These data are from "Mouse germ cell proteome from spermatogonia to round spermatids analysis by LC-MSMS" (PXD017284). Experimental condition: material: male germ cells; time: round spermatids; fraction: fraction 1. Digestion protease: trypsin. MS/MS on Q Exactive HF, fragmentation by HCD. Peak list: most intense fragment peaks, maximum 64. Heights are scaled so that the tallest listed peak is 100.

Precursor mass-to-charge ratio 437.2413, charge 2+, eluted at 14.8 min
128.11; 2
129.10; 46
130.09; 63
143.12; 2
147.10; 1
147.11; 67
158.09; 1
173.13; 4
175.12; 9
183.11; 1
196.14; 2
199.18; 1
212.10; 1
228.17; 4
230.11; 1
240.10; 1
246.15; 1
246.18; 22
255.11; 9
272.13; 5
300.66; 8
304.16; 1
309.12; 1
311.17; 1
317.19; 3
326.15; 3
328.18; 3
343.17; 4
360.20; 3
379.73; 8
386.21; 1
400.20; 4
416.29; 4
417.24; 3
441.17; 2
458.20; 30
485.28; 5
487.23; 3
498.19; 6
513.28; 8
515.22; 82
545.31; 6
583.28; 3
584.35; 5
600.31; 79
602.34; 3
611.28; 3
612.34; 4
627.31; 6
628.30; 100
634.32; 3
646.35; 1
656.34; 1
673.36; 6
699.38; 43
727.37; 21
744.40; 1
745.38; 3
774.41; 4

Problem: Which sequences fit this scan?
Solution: DRADGIVK
Confidence: 0.99

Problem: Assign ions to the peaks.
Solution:
y(1) 147.11
y(2) 246.18
y(4) 416.29
y(7) 2+ 379.73
b(2) 272.13
b(3) 343.17
b(4) 458.20
b(5) 515.22
b(6) 628.30
b(7) 727.37
y(1)-H2O 129.10
y(1)-NH3 130.09
y(2)-H2O 228.17
b(2)-NH3 255.11
b(3)-NH3 326.15
b(4)-NH3 441.17
b(5)-NH3 498.19
b(6)-NH3 611.28
a(5) 487.23
a(6) 600.31
a(7) 699.38
internal RADG 400.20